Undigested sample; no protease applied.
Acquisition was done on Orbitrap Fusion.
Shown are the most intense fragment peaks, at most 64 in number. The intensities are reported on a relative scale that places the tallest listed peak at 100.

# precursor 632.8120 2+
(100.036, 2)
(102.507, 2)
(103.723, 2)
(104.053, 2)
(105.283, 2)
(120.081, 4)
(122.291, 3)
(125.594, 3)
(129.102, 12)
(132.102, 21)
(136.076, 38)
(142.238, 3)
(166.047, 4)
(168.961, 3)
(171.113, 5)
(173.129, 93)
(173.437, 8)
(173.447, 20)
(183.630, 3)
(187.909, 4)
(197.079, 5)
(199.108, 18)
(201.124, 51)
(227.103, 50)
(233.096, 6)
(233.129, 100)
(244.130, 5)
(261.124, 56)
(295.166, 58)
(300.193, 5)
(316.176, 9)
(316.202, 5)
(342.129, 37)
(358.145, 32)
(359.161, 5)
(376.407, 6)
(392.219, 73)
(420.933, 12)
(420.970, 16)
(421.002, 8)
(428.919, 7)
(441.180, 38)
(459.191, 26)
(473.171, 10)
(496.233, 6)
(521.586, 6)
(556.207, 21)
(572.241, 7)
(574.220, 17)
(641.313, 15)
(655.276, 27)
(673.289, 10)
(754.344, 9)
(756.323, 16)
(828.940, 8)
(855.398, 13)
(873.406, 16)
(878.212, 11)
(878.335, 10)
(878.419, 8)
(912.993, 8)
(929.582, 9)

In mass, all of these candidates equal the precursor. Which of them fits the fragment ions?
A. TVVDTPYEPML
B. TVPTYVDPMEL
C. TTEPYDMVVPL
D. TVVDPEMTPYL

The peptide is TVVDPEMTPYL (D). In terms of matched b and y ions, the counts are 3 for A, 2 for B, 1 for C and 7 for D.

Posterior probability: 0.99
Peak assignments: 132.102 -> y1+; 295.166 -> y2+; 392.219 -> y3+; 201.124 -> b2+; 300.193 -> b3+; 641.313 -> b6+; 873.406 -> b8+; 754.344 -> b7-H2O+; 855.398 -> b8-H2O+; 173.129 -> a2+; 342.129 -> int DPE; 358.145 -> int PEM; 459.191 -> int PEMT; 473.171 -> int DPEM; 104.053 -> immonium M; 136.076 -> immonium Y